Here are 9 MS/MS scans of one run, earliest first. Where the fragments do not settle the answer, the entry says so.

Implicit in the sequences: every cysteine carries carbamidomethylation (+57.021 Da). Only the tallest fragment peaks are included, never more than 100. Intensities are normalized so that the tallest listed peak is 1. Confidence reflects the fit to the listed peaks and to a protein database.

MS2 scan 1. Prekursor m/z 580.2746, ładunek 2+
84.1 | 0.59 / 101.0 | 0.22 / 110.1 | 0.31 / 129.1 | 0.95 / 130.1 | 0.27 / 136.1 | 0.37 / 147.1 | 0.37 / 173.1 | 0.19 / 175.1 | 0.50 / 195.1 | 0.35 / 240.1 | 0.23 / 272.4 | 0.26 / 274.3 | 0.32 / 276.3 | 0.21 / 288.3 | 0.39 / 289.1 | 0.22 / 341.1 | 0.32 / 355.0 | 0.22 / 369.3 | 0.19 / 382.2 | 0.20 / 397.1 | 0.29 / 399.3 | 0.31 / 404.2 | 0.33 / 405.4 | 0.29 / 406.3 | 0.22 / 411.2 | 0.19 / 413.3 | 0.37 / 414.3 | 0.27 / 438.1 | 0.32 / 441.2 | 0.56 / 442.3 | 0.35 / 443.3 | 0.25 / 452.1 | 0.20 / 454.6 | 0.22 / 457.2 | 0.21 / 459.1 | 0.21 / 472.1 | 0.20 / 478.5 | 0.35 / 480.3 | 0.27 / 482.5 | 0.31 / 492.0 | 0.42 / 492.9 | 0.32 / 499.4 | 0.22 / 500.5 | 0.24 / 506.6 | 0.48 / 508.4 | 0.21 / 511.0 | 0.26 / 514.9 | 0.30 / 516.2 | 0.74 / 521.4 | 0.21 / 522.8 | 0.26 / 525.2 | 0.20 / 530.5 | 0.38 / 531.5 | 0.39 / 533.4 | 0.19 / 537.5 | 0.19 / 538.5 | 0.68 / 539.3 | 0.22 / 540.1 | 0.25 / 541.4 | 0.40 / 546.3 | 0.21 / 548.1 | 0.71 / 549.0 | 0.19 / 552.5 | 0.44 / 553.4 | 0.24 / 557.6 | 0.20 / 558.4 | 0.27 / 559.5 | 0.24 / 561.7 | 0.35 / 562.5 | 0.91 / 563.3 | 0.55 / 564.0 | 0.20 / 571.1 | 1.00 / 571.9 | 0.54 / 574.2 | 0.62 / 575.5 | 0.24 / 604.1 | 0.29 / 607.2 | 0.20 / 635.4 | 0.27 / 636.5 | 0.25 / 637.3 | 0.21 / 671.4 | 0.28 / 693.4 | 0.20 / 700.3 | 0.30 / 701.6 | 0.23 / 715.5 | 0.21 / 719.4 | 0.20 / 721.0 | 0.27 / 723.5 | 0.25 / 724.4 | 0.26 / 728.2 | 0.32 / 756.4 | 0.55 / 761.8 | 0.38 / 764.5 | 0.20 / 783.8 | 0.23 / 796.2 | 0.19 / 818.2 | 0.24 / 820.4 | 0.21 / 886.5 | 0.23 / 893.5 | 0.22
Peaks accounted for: -
Proposed sequence: unknown

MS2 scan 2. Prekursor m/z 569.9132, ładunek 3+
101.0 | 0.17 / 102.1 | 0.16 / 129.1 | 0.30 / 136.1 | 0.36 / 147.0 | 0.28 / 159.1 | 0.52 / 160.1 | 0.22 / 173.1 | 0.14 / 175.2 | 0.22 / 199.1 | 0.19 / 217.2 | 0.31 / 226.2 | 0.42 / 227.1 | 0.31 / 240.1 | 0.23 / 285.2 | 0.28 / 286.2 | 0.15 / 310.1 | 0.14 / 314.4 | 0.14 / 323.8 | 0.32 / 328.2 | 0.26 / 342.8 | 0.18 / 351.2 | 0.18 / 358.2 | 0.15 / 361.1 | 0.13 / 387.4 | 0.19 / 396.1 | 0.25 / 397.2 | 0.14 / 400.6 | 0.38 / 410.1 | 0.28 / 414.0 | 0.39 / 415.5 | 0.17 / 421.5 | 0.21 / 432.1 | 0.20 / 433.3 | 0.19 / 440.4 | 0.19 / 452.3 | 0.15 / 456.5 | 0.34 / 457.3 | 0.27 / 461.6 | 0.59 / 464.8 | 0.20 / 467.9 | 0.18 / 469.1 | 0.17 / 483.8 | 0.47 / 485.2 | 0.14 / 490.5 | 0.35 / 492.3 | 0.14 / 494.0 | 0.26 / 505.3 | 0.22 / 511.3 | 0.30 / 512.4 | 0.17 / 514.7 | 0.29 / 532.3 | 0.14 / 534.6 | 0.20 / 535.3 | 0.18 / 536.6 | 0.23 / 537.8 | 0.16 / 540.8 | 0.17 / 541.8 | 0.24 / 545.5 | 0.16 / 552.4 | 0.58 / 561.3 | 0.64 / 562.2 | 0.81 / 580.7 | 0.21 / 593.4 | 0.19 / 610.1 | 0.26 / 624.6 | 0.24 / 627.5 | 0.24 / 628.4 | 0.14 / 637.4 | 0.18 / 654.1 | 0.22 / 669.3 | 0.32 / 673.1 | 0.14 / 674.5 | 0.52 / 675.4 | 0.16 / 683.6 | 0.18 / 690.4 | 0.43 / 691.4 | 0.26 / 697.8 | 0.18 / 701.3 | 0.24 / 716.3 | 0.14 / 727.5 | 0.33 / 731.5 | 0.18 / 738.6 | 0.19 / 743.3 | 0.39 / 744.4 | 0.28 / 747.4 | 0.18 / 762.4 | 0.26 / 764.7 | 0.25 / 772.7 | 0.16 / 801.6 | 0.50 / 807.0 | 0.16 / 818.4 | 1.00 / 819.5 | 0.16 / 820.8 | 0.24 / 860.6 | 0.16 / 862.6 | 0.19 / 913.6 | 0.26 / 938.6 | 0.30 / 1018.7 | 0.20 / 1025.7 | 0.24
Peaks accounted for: -
Proposed sequence: no peptide assigned

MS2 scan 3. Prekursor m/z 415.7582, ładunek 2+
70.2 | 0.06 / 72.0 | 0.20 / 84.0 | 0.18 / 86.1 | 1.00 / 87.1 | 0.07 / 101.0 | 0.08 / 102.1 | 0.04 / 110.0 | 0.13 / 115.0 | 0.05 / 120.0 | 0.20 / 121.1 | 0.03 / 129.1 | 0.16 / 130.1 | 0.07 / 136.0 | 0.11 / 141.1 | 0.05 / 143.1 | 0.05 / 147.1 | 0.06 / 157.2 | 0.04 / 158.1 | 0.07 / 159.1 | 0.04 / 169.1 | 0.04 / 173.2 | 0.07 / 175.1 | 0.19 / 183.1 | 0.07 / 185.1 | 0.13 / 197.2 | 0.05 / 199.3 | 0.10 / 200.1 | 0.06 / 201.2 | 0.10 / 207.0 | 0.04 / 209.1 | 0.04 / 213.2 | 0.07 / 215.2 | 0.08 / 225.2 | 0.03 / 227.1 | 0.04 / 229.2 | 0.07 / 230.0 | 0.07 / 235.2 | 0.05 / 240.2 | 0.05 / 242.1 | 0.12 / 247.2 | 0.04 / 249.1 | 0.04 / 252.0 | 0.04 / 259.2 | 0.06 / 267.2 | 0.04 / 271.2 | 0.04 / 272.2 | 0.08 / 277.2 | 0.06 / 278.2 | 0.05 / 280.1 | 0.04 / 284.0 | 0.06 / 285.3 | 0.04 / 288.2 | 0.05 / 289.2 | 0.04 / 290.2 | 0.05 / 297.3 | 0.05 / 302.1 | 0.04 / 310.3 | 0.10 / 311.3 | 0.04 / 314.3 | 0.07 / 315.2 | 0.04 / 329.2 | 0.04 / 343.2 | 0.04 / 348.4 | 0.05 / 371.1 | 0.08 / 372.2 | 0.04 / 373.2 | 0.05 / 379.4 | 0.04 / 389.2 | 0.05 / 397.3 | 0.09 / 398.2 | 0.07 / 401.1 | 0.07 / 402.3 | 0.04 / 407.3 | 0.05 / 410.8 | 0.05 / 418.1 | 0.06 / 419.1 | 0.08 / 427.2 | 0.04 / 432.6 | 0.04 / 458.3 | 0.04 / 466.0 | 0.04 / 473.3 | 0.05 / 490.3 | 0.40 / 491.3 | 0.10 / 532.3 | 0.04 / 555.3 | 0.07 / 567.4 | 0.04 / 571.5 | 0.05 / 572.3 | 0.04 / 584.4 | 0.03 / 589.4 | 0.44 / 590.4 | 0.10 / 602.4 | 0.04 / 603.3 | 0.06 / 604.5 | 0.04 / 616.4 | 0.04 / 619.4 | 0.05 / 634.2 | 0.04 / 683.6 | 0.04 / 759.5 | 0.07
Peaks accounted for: 175.1 = y1 +R; 288.2 = y2 +L; 389.2 = y3 +T; 490.3 = y4 +T; 589.4 = y5 +V; 759.5 = y7 +GI; 129.1 = b2 +AG; 242.1 = b3 +I; 158.1 = y1-NH3; 271.2 = y2-NH3; 473.3 = y4-NH3; 72.0 = imm V; 86.1 = imm L/I; 491.3 = y4 M+1; 590.4 = y5 M+1
Proposed sequence: AGIVTTLR [high]
Source protein: DNA replication licensing factor MCM2 (TGME49_214970, S8ESW0)
Stretches of unproven order: none

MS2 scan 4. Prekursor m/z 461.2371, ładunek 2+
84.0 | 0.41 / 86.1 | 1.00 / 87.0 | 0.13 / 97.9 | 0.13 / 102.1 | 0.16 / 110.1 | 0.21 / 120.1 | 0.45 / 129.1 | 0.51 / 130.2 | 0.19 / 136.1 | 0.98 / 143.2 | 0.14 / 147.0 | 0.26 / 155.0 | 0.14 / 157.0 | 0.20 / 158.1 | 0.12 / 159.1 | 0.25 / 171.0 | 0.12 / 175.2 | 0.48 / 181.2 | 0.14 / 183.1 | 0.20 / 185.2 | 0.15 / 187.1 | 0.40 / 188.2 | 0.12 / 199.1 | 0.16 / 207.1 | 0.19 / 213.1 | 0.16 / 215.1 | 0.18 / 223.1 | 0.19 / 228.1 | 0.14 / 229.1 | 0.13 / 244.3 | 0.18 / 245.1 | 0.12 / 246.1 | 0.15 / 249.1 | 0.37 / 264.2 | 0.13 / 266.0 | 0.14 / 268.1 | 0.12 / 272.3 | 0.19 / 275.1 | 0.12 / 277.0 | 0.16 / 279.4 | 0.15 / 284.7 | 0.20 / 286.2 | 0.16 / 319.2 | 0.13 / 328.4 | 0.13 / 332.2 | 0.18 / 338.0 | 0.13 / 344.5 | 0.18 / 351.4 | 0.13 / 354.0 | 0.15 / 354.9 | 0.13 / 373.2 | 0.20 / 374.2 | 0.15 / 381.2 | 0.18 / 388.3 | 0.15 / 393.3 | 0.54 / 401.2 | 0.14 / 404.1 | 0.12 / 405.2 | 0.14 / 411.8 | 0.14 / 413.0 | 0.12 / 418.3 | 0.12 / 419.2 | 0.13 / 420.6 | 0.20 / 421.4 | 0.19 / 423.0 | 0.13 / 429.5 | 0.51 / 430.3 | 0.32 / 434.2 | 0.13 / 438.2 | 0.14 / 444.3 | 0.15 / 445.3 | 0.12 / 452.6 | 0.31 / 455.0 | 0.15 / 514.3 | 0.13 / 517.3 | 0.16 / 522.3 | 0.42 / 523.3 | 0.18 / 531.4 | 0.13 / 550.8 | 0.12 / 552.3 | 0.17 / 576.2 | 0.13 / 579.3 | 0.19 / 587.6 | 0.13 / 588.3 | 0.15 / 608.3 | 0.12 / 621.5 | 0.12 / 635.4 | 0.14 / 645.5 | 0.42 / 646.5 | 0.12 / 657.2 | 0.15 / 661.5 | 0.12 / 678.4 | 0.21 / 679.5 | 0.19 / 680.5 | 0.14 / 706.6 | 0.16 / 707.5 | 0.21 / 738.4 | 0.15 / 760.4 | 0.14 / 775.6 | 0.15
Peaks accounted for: -
Proposed sequence: no confident match

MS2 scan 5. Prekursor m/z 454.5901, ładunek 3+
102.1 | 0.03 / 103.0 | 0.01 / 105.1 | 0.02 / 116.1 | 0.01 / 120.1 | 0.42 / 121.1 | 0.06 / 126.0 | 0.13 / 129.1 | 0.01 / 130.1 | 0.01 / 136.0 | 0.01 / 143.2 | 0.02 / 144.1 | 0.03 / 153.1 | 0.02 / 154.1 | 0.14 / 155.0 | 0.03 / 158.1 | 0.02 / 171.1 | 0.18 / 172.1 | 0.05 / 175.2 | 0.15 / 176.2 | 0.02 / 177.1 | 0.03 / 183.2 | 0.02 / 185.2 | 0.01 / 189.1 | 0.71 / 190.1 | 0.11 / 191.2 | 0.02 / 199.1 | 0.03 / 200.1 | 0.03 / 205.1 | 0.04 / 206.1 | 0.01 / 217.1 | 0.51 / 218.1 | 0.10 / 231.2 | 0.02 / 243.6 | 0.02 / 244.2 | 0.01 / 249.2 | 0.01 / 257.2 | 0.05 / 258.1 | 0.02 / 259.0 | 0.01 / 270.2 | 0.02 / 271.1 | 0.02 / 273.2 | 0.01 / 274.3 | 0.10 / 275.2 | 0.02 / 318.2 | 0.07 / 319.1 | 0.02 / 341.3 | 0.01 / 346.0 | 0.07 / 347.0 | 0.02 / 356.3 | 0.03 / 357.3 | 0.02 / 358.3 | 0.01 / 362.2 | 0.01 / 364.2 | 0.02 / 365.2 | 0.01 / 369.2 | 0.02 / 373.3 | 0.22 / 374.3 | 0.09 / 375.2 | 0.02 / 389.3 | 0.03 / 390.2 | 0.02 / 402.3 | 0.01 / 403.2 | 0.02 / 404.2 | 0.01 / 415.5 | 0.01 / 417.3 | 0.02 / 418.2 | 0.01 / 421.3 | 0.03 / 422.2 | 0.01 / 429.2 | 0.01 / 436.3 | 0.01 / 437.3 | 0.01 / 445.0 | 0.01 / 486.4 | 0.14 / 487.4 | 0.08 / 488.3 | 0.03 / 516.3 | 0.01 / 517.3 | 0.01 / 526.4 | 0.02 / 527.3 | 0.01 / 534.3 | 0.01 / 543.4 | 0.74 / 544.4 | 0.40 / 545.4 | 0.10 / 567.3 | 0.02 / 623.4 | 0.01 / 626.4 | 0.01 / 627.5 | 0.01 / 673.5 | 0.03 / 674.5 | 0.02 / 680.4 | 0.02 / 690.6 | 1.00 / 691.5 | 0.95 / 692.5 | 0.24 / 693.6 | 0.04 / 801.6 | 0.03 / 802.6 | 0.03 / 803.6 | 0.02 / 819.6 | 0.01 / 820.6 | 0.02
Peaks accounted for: -
Proposed sequence: none found

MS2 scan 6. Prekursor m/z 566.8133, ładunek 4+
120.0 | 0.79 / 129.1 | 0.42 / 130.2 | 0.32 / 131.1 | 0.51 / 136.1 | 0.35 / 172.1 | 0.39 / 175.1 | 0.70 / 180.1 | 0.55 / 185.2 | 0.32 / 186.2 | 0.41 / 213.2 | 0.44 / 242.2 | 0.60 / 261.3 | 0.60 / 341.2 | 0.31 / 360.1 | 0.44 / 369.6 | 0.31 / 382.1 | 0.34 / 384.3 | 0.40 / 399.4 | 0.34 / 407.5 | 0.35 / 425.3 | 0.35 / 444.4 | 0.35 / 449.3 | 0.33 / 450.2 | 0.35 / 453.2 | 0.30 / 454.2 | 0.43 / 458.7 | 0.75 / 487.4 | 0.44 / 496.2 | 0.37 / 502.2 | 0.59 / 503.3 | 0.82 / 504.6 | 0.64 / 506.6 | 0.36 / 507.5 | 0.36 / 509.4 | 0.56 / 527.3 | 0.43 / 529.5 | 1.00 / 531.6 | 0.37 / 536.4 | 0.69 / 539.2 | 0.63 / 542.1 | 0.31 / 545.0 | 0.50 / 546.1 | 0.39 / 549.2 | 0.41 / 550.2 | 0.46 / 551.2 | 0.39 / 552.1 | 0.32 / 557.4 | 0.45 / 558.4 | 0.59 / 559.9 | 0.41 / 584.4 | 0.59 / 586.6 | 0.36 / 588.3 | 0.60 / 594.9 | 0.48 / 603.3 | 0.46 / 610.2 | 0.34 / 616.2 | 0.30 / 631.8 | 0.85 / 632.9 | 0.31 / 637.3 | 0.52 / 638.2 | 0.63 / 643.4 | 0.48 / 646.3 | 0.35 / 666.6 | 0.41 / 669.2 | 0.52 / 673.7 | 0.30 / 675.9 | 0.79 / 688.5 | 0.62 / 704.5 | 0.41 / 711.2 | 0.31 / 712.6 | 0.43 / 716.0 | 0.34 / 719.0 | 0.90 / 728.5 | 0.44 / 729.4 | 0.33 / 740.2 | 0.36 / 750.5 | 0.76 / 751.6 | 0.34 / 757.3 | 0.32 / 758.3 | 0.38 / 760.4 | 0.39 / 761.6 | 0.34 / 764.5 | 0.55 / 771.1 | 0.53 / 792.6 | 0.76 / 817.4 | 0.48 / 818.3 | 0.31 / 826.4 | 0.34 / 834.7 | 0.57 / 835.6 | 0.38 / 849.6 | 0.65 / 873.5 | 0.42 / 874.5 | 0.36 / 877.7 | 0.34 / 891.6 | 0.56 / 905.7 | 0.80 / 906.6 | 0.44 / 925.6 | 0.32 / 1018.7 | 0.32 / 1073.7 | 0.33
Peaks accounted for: 175.1 = y1 +R; 502.2 = y4 +AQK; 834.7 = y7 +ANF; 905.7 = y8 +A; 1018.7 = y9 +L; 638.2 = y11^2 +QQ; 771.1 = y13^2 +HE; 891.6 = y15^2 +LQ; 242.2 = b2 +LQ; 559.9 = b9^2; 716.0 = b12^2 +QLA; 120.0 = imm F; 835.6 = y7 M+1; 906.6 = y8 M+1
Proposed sequence: LQIQLQHEQQLAANFAQKR [fairly high]
Source protein: Uncharacterized protein (TGME49_258090, S8GBZ2)
Stretches of unproven order: L1-Q2, I3-Q4, L5-Q6, H7-E8, A13-F15, A16-K18

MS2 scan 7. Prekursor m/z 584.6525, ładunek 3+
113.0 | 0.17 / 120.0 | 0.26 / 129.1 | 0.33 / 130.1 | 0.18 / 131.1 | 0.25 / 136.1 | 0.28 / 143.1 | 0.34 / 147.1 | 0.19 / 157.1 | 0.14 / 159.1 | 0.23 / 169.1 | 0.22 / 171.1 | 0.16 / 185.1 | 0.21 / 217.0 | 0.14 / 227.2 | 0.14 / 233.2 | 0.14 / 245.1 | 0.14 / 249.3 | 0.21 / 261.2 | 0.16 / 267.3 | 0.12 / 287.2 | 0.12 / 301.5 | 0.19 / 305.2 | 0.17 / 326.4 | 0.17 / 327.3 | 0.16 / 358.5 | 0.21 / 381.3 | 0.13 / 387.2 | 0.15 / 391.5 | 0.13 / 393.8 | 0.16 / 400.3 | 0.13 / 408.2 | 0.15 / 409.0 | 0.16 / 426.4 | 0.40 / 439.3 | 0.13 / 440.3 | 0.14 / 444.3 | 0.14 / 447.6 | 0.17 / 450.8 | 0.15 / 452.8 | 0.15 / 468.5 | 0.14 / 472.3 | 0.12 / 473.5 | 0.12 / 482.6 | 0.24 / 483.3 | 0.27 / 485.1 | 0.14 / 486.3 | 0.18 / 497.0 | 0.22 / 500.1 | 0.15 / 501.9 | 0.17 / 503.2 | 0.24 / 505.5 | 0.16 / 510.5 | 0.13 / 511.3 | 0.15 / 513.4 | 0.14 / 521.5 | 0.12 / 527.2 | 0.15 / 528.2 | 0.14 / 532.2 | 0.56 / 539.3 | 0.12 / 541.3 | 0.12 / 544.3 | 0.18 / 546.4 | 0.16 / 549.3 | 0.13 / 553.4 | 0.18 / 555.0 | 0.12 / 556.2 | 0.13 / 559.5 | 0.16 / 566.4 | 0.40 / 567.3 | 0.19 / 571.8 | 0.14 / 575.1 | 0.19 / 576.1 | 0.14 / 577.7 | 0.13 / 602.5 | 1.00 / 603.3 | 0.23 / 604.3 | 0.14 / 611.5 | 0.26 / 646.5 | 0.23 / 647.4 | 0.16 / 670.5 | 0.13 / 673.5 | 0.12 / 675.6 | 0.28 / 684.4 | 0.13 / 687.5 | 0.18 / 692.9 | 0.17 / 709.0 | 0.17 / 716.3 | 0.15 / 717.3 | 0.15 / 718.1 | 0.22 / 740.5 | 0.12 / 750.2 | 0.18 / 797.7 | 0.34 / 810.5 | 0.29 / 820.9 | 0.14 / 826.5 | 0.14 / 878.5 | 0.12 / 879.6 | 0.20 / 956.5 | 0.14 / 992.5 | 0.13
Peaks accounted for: -
Proposed sequence: none found

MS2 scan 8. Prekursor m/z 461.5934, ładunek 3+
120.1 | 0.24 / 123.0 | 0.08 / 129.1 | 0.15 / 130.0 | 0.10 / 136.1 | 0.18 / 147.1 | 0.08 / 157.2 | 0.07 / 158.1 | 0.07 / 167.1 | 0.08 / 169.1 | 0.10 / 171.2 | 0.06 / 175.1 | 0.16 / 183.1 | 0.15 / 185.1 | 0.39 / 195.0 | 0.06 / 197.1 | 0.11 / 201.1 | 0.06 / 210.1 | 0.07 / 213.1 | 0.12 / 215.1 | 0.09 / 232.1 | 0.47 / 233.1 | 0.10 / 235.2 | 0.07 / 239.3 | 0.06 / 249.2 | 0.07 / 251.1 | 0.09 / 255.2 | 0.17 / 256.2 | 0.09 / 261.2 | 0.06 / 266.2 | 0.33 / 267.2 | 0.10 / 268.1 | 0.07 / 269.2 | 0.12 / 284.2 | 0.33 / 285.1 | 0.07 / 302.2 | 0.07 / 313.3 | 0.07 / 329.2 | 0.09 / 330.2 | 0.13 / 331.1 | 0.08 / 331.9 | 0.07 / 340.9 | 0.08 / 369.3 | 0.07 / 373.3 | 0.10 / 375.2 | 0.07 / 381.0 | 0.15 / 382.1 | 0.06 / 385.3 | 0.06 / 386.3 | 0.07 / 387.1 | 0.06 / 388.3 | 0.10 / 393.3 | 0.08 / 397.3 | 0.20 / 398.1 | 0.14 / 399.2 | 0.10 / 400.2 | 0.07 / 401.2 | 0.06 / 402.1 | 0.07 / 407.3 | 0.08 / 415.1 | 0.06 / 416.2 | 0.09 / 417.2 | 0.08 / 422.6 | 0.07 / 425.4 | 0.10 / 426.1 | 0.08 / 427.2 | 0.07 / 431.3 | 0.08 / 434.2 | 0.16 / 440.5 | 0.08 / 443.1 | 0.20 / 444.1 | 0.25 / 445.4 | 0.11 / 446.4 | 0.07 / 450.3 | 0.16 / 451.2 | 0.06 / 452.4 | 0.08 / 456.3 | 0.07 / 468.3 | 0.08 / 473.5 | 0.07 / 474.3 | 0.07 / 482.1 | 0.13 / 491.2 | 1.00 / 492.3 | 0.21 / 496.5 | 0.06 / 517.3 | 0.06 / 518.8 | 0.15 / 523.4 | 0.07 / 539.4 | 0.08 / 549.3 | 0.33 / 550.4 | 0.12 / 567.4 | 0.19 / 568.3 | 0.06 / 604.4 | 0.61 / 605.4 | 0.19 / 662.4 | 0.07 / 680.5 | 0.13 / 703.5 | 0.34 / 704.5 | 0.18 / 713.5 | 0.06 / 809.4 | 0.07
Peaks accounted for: -
Proposed sequence: unidentified

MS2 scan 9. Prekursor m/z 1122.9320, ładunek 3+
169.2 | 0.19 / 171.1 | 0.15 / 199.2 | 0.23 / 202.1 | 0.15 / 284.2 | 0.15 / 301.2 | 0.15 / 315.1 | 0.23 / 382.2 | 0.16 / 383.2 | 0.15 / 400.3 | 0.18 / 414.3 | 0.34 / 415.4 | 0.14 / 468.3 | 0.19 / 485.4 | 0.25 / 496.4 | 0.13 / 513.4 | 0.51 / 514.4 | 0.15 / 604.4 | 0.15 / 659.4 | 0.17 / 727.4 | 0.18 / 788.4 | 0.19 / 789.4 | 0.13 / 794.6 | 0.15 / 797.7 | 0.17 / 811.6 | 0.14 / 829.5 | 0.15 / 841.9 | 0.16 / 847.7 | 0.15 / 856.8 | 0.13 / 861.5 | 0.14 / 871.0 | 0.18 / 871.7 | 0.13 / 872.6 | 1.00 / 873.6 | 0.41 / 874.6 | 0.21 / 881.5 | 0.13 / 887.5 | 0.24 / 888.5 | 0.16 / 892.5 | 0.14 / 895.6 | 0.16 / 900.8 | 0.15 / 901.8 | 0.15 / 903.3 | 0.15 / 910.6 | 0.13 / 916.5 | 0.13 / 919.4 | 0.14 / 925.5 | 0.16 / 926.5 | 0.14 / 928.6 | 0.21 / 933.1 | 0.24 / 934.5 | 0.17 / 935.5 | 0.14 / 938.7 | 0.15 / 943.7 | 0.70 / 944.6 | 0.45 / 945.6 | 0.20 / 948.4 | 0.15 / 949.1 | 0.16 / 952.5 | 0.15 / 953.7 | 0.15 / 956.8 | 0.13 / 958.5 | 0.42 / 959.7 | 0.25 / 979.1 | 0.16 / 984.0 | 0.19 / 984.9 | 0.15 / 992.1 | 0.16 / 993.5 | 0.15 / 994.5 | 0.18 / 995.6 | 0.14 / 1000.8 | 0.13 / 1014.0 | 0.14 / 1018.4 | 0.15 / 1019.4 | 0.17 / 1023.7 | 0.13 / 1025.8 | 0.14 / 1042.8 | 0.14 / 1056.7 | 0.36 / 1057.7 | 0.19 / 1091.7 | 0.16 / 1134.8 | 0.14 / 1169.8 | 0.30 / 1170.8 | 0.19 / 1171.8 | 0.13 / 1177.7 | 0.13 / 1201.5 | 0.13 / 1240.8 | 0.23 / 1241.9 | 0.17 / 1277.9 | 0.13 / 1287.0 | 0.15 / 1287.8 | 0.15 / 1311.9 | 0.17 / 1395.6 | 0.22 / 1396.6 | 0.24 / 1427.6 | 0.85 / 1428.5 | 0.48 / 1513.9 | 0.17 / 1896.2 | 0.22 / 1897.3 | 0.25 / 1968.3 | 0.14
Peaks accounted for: -
Proposed sequence: no confident match

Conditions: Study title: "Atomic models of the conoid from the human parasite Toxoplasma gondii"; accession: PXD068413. Sample: Toxoplasma gondii. Protease for the digest: trypsin. The spectra were recorded on Orbitrap Eclipse. Fragment masses are of low resolution, good to about 0.5 m/z.